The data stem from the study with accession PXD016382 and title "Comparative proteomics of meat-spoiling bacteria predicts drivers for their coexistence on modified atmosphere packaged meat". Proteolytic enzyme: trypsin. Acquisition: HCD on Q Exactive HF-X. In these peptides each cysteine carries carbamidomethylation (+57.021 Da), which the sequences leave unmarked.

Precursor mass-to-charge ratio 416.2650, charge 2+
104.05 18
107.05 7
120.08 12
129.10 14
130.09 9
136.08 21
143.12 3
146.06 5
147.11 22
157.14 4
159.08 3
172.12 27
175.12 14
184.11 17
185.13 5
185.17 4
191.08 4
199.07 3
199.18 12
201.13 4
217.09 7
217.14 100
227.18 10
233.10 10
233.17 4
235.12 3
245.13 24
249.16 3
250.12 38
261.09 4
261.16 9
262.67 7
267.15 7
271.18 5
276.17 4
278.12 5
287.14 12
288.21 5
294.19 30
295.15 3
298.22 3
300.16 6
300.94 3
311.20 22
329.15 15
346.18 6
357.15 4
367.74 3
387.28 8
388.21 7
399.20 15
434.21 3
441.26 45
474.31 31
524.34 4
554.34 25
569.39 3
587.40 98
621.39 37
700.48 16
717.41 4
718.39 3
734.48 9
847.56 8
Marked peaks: Imm-M 104.05, y1 175.12, a2 217.14, b2 245.13, y2-NH3 271.18, y2 288.21, y3 387.28, y4 474.31, y5-H2O 569.39, y5 587.40, y6 700.48
Leading candidate: MILSVIR
How sure: confident
Other possibilities: none close
Formula: C37H70N10O9S | Monoisotopic mass: 830.5048 Da | Precursor error: +12.8 ppm | Matched intensity: 37% | Backbone bonds with an ion: 6 of 6 | Source protein: Helix-turn-helix domain-containing protein (RAK27_07850, A0AAW9K8H9)
Probably mixed in: TNAILLPHVIR (3+, m/z 416.26): y4 524.34, y5 621.39, y6 734.48, y7 847.56